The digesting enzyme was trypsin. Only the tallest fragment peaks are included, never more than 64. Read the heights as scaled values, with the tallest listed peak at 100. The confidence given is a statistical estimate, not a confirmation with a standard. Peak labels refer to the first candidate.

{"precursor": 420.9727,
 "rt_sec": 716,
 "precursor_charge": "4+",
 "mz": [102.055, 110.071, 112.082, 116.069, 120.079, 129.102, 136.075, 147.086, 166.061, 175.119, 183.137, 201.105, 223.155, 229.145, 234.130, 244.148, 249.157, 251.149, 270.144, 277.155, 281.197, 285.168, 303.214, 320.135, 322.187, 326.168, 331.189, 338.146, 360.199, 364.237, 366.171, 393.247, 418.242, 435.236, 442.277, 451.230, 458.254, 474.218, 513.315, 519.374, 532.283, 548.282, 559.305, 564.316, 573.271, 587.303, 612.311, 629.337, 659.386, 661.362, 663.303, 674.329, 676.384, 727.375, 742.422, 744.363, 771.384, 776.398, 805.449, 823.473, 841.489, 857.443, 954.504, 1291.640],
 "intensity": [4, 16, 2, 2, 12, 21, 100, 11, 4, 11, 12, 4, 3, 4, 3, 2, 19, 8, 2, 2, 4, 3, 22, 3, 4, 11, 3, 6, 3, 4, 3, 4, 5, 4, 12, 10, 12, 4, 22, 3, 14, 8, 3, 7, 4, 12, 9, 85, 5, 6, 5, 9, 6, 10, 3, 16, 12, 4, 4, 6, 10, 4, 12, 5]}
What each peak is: {"175.119": "y1", "303.214": "y2", "418.242": "y3", "532.283": "y4", "629.337": "y5", "744.363": "y6", "857.443": "y7", "954.504": "y8", "1291.640": "y11", "277.155": "b2", "727.375": "b6", "612.311": "y5-NH3", "249.157": "a2", "223.155": "int. IH-CO", "251.149": "int. IH", "320.135": "int. HAE-H2O", "322.187": "int. IHA", "338.146": "int. HAE", "364.237": "int. IIH", "451.230": "int. IHAE", "102.055": "immonium E", "110.071": "immonium H", "136.075": "immonium Y"}
Possible identities: {"YIIHAEPIDPNDKR": 0.99}
Calculated monoisotopic mass: 1679.8631 Da; Share of listed intensity explained: 58%; Bonds covered: 10 of 13; Precursor neutral mass: 1679.862 Da; Residues the ladder does not order: Y1-I2, H4-E6